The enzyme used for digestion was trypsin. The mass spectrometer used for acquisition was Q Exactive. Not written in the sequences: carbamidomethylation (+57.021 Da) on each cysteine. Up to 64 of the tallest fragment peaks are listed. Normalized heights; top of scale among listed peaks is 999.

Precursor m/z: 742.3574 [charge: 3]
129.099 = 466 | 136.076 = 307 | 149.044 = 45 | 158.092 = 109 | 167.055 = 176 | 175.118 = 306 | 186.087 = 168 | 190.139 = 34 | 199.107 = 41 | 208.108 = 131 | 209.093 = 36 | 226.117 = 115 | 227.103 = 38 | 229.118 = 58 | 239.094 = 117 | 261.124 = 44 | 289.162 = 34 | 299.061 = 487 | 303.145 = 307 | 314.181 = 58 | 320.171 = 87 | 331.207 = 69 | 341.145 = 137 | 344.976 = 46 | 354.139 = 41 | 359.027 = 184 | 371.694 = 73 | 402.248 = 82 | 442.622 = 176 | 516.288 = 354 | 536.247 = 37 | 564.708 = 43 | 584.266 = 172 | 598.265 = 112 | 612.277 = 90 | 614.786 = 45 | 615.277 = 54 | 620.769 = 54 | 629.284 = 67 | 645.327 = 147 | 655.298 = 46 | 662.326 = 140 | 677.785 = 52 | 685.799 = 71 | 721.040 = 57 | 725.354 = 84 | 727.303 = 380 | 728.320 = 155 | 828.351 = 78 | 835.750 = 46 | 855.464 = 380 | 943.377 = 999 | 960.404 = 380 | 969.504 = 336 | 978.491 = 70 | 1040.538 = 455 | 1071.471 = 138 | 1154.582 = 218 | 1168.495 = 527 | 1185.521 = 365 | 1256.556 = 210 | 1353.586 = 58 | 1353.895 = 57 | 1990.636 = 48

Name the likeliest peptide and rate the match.
YRYEDTDKNANLPENAGVR [0.99]

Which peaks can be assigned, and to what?
943.377 (b7), 1168.495 (b9-NH3), 1040.538 (y10), 727.303 (b5), 855.464 (y8), 1185.521 (b9), 516.288 (y5), 969.504 (y9), 303.145 (b2-NH3), 136.076 (imm Y), 175.118 (y1), 1154.582 (y11), 1256.556 (b10), 186.087 (internal NA), 645.327 (y6), 1071.471 (b8), 341.145 (internal PEN), 158.092 (y1-NH3), 612.277 (b4), 320.171 (b2), 725.354 (y7-NH3), 402.248 (y4), 828.351 (b6), 371.694 (y7 2+), 685.799 (b11 2+), 331.207 (y3), 1353.586 (b11-NH3), 314.181 (y3-NH3), 199.107 (internal PE-CO), 227.103 (internal PE), 536.247 (b8 2+), 209.093 (internal PE-H2O)

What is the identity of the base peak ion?
m/z 943.377: b7, the first 7 residues (YRYEDTD), charge 1+.

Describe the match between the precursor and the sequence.
The calculated m/z equals 742.3576; accordingly, the error equals -0.2 ppm.

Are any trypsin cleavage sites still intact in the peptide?
2 in total, after R2 and K8.

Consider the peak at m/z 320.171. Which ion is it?
The signal at m/z 320.171 is annotated b2: the first 2 residues (YR), charge 1+.